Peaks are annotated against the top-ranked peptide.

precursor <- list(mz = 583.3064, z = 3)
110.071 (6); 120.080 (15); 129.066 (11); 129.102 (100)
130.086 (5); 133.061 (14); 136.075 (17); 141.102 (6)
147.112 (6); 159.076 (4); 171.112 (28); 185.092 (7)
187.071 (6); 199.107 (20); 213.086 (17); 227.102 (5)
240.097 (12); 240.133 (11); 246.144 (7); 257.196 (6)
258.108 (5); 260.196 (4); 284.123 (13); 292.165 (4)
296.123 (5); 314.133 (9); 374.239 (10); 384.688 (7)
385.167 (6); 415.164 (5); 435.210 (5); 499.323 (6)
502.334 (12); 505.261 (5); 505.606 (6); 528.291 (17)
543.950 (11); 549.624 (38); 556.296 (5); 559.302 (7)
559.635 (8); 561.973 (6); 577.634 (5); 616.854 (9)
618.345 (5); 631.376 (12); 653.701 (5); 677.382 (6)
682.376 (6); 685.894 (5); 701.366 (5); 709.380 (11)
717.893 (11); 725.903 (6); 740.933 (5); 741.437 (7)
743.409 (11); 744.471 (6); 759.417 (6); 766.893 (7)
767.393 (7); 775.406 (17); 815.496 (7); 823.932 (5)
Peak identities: y15(3+) 549.62, a2 171.11, b2 199.11, y14(2+) 775.41, y1 133.06, internal PDA 284.12, y5 631.38, y4 502.33, y13(2+) 717.89, y14-CH4SO(2+) 743.41, y13-NH3(2+) 709.38, y3 374.24, b3 314.13, y11(2+) 616.85, y14-NH3(2+)+i 767.39, y7 815.50, b8-H2O(2+) 384.69, y14-NH3(2+) 766.89, y2 246.14, p-CH4SO(3+) 561.97, y12(2+) 682.38, b4 385.17, internal LEKK 499.32, internal PDAM 415.16, p-NH3(3+) 577.63, b3-H2O 296.12, y15(2+) 823.93, y13-CH4SO(2+) 685.89
Proposed peptide: TPDAMKAAM(+15.99)ALEKKLN
Confidence: probable
Runners-up: TPDAM(+15.99)KAAMALEKKLN (unlikely)
Modified residues: oxidation on M9
Formula: C74H130N20O24S2
Matched intensity: 45%
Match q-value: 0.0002
Neutral mass: 1746.897 Da
Order not fixed by the main ion series: K6-M9, A10-L11

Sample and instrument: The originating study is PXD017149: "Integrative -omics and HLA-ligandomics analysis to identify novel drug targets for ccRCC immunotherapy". The origin of the sample is Homo sapiens. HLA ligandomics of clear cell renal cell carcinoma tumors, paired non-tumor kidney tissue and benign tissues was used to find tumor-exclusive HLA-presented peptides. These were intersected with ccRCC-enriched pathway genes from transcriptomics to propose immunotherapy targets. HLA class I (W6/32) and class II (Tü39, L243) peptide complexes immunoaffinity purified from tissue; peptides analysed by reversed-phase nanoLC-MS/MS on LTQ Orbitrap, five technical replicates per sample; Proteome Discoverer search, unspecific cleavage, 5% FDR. The peptides went into the measurement without being digested by a protease. Mass spectrometer: LTQ Orbitrap. Fragmentation method: HCD.